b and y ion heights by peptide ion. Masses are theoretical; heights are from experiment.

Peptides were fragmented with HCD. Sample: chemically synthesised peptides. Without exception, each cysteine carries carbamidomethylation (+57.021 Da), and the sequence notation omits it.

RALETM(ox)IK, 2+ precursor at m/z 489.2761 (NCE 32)
mass=147.113; rel_int=100.0; id=y1
mass=260.197; rel_int=35.7; id=y2
mass=341.230; rel_int=5.7; id=b3
mass=359.681; rel_int=6.4; id=b6 2+
mass=470.272; rel_int=37.2; id=b4
mass=508.280; rel_int=7.4; id=y4
mass=571.320; rel_int=42.4; id=b5
mass=637.323; rel_int=4.9; id=y5
mass=718.355; rel_int=97.4; id=b6
mass=831.439; rel_int=28.7; id=b7

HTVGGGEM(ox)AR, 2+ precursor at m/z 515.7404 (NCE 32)
mass=175.119; rel_int=7.4; id=y1
mass=239.114; rel_int=100.0; id=b2
mass=246.156; rel_int=1.8; id=y2
mass=338.182; rel_int=5.4; id=b3
mass=393.191; rel_int=3.1; id=y3
mass=579.255; rel_int=3.2; id=y5
mass=636.277; rel_int=7.2; id=y6
mass=638.289; rel_int=2.6; id=b7
mass=693.298; rel_int=53.0; id=y7
mass=792.367; rel_int=87.5; id=y8
mass=893.415; rel_int=51.6; id=y9

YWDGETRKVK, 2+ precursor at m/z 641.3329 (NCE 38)
mass=147.113; rel_int=17.2; id=y1
mass=246.181; rel_int=6.0; id=y2
mass=350.150; rel_int=9.6; id=b2
mass=559.801; rel_int=8.5; id=y9 2+
mass=631.425; rel_int=29.0; id=y5
mass=817.489; rel_int=69.3; id=y7
mass=932.516; rel_int=100.0; id=y8
mass=1118.595; rel_int=23.6; id=y9

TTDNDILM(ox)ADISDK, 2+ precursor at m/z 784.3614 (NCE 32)
mass=147.113; rel_int=16.2; id=y1
mass=203.103; rel_int=36.9; id=b2
mass=262.140; rel_int=18.2; id=y2
mass=318.130; rel_int=10.1; id=b3
mass=349.172; rel_int=70.7; id=y3
mass=432.173; rel_int=9.2; id=b4
mass=462.256; rel_int=43.5; id=y4
mass=547.199; rel_int=29.7; id=b5
mass=577.283; rel_int=30.5; id=y5
mass=648.320; rel_int=47.2; id=y6
mass=660.284; rel_int=8.0; id=b6
mass=795.355; rel_int=52.6; id=y7
mass=908.439; rel_int=100.0; id=y8
mass=1021.523; rel_int=27.4; id=y9
mass=1136.550; rel_int=14.6; id=y10
mass=1250.593; rel_int=8.5; id=y11
mass=1365.620; rel_int=19.9; id=y12

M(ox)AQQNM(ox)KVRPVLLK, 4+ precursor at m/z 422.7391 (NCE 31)
mass=147.113; rel_int=100.0; id=y1
mass=187.144; rel_int=3.6; id=y3 2+
mass=219.080; rel_int=11.5; id=b2
mass=260.197; rel_int=26.8; id=y2
mass=285.205; rel_int=5.2; id=y5 2+
mass=318.227; rel_int=3.2; id=y8 3+
mass=347.138; rel_int=4.6; id=b3
mass=363.255; rel_int=13.4; id=y6 2+
mass=367.239; rel_int=7.5; id=y9 3+
mass=373.281; rel_int=11.7; id=y3
mass=405.253; rel_int=7.8; id=y10 3+
mass=412.789; rel_int=65.5; id=y7 2+
mass=439.225; rel_int=3.0; id=b11 3+
mass=447.939; rel_int=8.6; id=y11 3+
mass=476.837; rel_int=39.0; id=y8 2+
mass=490.626; rel_int=19.8; id=y12 3+
mass=514.305; rel_int=18.5; id=y13 3+
mass=550.355; rel_int=19.1; id=y9 2+
mass=560.273; rel_int=2.3; id=b9 2+
mass=569.402; rel_int=12.6; id=y5
mass=589.240; rel_int=2.6; id=b5
mass=607.376; rel_int=14.8; id=y10 2+
mass=658.334; rel_int=5.6; id=b11 2+
mass=671.405; rel_int=17.1; id=y11 2+
mass=714.876; rel_int=3.2; id=b12 2+
mass=725.503; rel_int=3.8; id=y6
mass=824.572; rel_int=3.4; id=y7

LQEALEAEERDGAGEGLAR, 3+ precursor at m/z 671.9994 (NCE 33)
mass=175.119; rel_int=13.5; id=y1
mass=242.150; rel_int=30.6; id=b2
mass=246.156; rel_int=2.1; id=y2
mass=371.193; rel_int=8.0; id=b3
mass=416.262; rel_int=10.3; id=y4
mass=442.230; rel_int=3.7; id=b4
mass=501.260; rel_int=8.1; id=y10 2+
mass=565.781; rel_int=20.1; id=y11 2+
mass=602.326; rel_int=5.0; id=y6
mass=630.302; rel_int=11.9; id=y12 2+
mass=665.821; rel_int=40.5; id=y13 2+
mass=684.356; rel_int=2.0; id=b6
mass=730.342; rel_int=49.5; id=y14 2+
mass=786.884; rel_int=27.6; id=y15 2+
mass=822.403; rel_int=43.1; id=y16 2+
mass=845.411; rel_int=6.0; id=y9
mass=886.924; rel_int=100.0; id=y17 2+
mass=950.953; rel_int=16.7; id=y18 2+

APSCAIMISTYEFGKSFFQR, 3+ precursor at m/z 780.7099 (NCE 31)
mass=169.097; rel_int=4.9; id=b2
mass=175.119; rel_int=32.0; id=y1
mass=303.178; rel_int=12.3; id=y2
mass=406.724; rel_int=8.9; id=y6 2+
mass=435.235; rel_int=17.8; id=y7 2+
mass=450.246; rel_int=18.4; id=y3
mass=508.769; rel_int=50.8; id=y8 2+
mass=573.291; rel_int=12.1; id=y9 2+
mass=597.314; rel_int=21.8; id=y4
mass=654.822; rel_int=14.6; id=y10 2+
mass=684.346; rel_int=100.0; id=y5
mass=705.346; rel_int=18.2; id=y11 2+
mass=731.321; rel_int=6.5; id=b7
mass=748.862; rel_int=57.3; id=y12 2+
mass=805.404; rel_int=32.3; id=y13 2+
mass=812.441; rel_int=18.4; id=y6
mass=869.463; rel_int=69.8; id=y7
mass=870.924; rel_int=6.3; id=y14 2+
mass=1016.531; rel_int=46.6; id=y8
mass=1019.476; rel_int=39.6; id=b18 2+
mass=1145.574; rel_int=26.4; id=y9
mass=1308.637; rel_int=15.1; id=y10
mass=1409.685; rel_int=14.9; id=y11
mass=1496.717; rel_int=24.4; id=y12
mass=1609.801; rel_int=12.5; id=y13

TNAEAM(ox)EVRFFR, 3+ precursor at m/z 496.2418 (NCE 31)
mass=175.119; rel_int=24.5; id=y1
mass=216.098; rel_int=45.0; id=b2
mass=287.135; rel_int=7.4; id=b3
mass=313.182; rel_int=3.1; id=y4 2+
mass=322.187; rel_int=2.3; id=y2
mass=362.716; rel_int=17.9; id=y5 2+
mass=427.238; rel_int=6.1; id=y6 2+
mass=469.256; rel_int=13.8; id=y3
mass=500.755; rel_int=7.6; id=y7 2+
mass=536.274; rel_int=79.2; id=y8 2+
mass=600.795; rel_int=42.3; id=y9 2+
mass=636.314; rel_int=100.0; id=y10 2+
mass=693.335; rel_int=21.9; id=y11 2+

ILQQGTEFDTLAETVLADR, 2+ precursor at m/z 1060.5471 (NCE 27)
mass=175.119; rel_int=28.1; id=y1
mass=227.175; rel_int=33.6; id=b2
mass=290.146; rel_int=26.7; id=y2
mass=355.234; rel_int=57.8; id=b3
mass=361.183; rel_int=52.7; id=y3
mass=474.267; rel_int=70.7; id=y4
mass=483.293; rel_int=21.2; id=b4
mass=540.314; rel_int=14.4; id=b5
mass=573.336; rel_int=23.1; id=y5
mass=674.383; rel_int=44.8; id=y6
mass=770.404; rel_int=20.6; id=b7
mass=803.426; rel_int=38.0; id=y7
mass=874.463; rel_int=100.0; id=y8
mass=883.434; rel_int=22.2; id=y16 2+
mass=917.473; rel_int=7.7; id=b8
mass=947.463; rel_int=38.4; id=y17 2+
mass=987.547; rel_int=32.3; id=y9
mass=1004.005; rel_int=7.3; id=y18 2+
mass=1032.500; rel_int=10.9; id=b9
mass=1088.595; rel_int=50.3; id=y10
mass=1133.547; rel_int=9.8; id=b10
mass=1203.622; rel_int=64.5; id=y11
mass=1350.690; rel_int=87.1; id=y12
mass=1479.733; rel_int=38.4; id=y13
mass=1580.780; rel_int=31.2; id=y14
mass=1637.802; rel_int=74.8; id=y15
mass=1765.860; rel_int=23.4; id=y16

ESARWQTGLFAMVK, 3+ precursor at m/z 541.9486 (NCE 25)
mass=147.113; rel_int=20.9; id=y1
mass=217.082; rel_int=4.1; id=b2
mass=246.181; rel_int=15.1; id=y2
mass=298.167; rel_int=20.8; id=y5 2+
mass=354.709; rel_int=4.5; id=y6 2+
mass=377.222; rel_int=10.4; id=y3
mass=379.683; rel_int=3.7; id=b6 2+
mass=430.206; rel_int=4.0; id=b7 2+
mass=433.744; rel_int=2.5; id=y8 2+
mass=448.259; rel_int=33.6; id=y4
mass=515.259; rel_int=2.9; id=b9 2+
mass=590.813; rel_int=1.9; id=y10 2+
mass=595.327; rel_int=100.0; id=y5
mass=668.863; rel_int=5.7; id=y11 2+
mass=704.382; rel_int=33.4; id=y12 2+
mass=708.411; rel_int=33.3; id=y6
mass=747.898; rel_int=20.7; id=y13 2+
mass=758.358; rel_int=6.3; id=b6
mass=765.433; rel_int=78.1; id=y7
mass=866.480; rel_int=56.9; id=y8
mass=916.427; rel_int=4.9; id=b8
mass=1029.511; rel_int=2.1; id=b9

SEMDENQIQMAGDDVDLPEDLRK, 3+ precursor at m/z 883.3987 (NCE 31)
mass=147.113; rel_int=23.5; id=y1
mass=217.082; rel_int=68.9; id=b2
mass=348.122; rel_int=7.2; id=b3
mass=379.214; rel_int=20.4; id=y6 2+
mass=416.298; rel_int=44.1; id=y3
mass=435.756; rel_int=9.3; id=y7 2+
mass=463.149; rel_int=8.6; id=b4
mass=531.325; rel_int=9.7; id=y4
mass=660.367; rel_int=7.7; id=y5
mass=706.235; rel_int=7.0; id=b6
mass=721.860; rel_int=17.3; id=y13 2+
mass=757.420; rel_int=100.0; id=y6
mass=870.504; rel_int=41.8; id=y7
mass=907.951; rel_int=18.1; id=y16 2+
mass=985.531; rel_int=34.0; id=y8
mass=1084.600; rel_int=17.1; id=y9
mass=1199.627; rel_int=7.8; id=y10
mass=1371.675; rel_int=25.0; id=y12
mass=1442.712; rel_int=18.3; id=y13
mass=1573.753; rel_int=12.0; id=y14
mass=1701.811; rel_int=7.8; id=y15

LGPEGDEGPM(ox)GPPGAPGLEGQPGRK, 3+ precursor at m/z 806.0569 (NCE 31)
mass=147.113; rel_int=2.4; id=y1
mass=171.113; rel_int=4.0; id=b2
mass=268.166; rel_int=8.0; id=b3
mass=321.688; rel_int=2.1; id=y6 2+
mass=360.235; rel_int=1.7; id=y3
mass=397.208; rel_int=17.8; id=b4
mass=454.230; rel_int=3.2; id=b5
mass=457.288; rel_int=34.7; id=y4
mass=471.262; rel_int=6.7; id=y9 2+
mass=519.788; rel_int=100.0; id=y10 2+
mass=555.307; rel_int=6.1; id=y11 2+
mass=583.817; rel_int=2.1; id=y12 2+
mass=585.347; rel_int=3.8; id=y5
mass=632.344; rel_int=6.5; id=y13 2+
mass=642.368; rel_int=26.0; id=y6
mass=680.870; rel_int=26.8; id=y14 2+
mass=698.299; rel_int=4.7; id=b7
mass=709.381; rel_int=14.6; id=y15 2+
mass=755.321; rel_int=6.2; id=b8
mass=771.411; rel_int=23.6; id=y7
mass=782.899; rel_int=3.5; id=y16 2+
mass=831.425; rel_int=11.5; id=y17 2+
mass=859.936; rel_int=18.2; id=y18 2+
mass=884.495; rel_int=5.6; id=y8
mass=924.457; rel_int=6.8; id=y19 2+
mass=941.516; rel_int=14.6; id=y9
mass=981.971; rel_int=5.1; id=y20 2+
mass=999.409; rel_int=5.5; id=b10
mass=1010.481; rel_int=15.7; id=y21 2+
mass=1038.569; rel_int=75.6; id=y10
mass=1056.430; rel_int=14.2; id=b11
mass=1075.003; rel_int=5.3; id=y22 2+
mass=1109.606; rel_int=5.4; id=y11
mass=1123.529; rel_int=3.3; id=y23 2+
mass=1152.040; rel_int=6.4; id=y24 2+
mass=1153.483; rel_int=1.9; id=b12
mass=1166.628; rel_int=6.1; id=y12
mass=1263.680; rel_int=17.0; id=y13
mass=1360.733; rel_int=4.1; id=y14
mass=1378.594; rel_int=6.2; id=b15
mass=1417.755; rel_int=2.6; id=y15

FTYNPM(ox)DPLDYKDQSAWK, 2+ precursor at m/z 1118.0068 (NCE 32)
mass=147.113; rel_int=8.1; id=y1
mass=249.123; rel_int=30.5; id=b2
mass=333.192; rel_int=14.1; id=y2
mass=491.261; rel_int=11.2; id=y4
mass=526.230; rel_int=14.1; id=b4
mass=675.838; rel_int=7.9; id=y11 2+
mass=734.347; rel_int=12.1; id=y6
mass=855.396; rel_int=100.0; id=y14 2+
mass=862.442; rel_int=8.3; id=y7
mass=912.417; rel_int=11.8; id=y15 2+
mass=993.949; rel_int=7.5; id=y16 2+
mass=1025.505; rel_int=36.5; id=y8
mass=1140.532; rel_int=14.9; id=y9
mass=1350.669; rel_int=90.1; id=y11
mass=1465.696; rel_int=11.9; id=y12
mass=1709.784; rel_int=10.2; id=y14

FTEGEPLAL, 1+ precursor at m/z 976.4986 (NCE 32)
mass=203.139; rel_int=12.1; id=y2
mass=249.123; rel_int=11.2; id=b2
mass=316.223; rel_int=7.8; id=y3
mass=378.166; rel_int=4.5; id=b3
mass=413.276; rel_int=100.0; id=y4
mass=435.187; rel_int=8.7; id=b4
mass=564.230; rel_int=10.5; id=b5
mass=661.283; rel_int=4.2; id=b6
mass=774.367; rel_int=6.8; id=b7
mass=845.404; rel_int=5.6; id=b8